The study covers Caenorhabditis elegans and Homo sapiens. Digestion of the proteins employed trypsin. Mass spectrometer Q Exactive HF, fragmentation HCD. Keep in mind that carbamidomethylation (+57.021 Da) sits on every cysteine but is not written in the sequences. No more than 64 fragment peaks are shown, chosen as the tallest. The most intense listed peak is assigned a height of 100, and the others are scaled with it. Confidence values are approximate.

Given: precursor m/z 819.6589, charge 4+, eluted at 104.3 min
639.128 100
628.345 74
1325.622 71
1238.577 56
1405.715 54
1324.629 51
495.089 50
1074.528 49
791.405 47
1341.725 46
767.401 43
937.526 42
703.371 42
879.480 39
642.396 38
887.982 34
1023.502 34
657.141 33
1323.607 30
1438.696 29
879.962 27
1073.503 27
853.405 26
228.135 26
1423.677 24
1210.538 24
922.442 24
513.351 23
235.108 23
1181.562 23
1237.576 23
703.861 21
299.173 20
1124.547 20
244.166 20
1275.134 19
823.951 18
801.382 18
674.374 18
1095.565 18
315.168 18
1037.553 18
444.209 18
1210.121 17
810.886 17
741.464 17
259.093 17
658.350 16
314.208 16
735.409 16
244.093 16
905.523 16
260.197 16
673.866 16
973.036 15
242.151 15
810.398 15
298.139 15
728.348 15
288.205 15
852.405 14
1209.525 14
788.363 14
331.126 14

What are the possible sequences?
1) LSDQGQVESEEEAVQIKPQEM(ox)YVEIRPK (99%)

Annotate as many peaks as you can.
244.166: y2, 513.351: y4, 642.396: y5, 741.464: y6, 1405.715: y11, 703.371: y11²⁺, 767.401: y12²⁺, 823.951: y13²⁺, 887.982: y14²⁺, 937.526: y15²⁺, 973.036: y16²⁺, 1037.553: y17²⁺, 1210.121: y20²⁺, 444.209: b4, 728.348: b7, 1438.696: b25²⁺, 1341.725: y11-CH4SO, 735.409: y12-CH4SO²⁺, 879.480: y14-NH3²⁺, 905.523: y15-CH4SO²⁺, 298.139: b3-H2O, 299.173: AVQ internal, 331.126: SDQ internal

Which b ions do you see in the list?
b4, b7 and b25.

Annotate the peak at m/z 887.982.
Ion y14²⁺ is the peak at m/z 887.982: the last 14 residues (QIKPQEMYVEIRPK), charge 2+.

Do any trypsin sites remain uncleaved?
None were missed.

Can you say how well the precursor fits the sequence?
The calculated m/z equals 819.6580; accordingly, the error equals +1.1 ppm.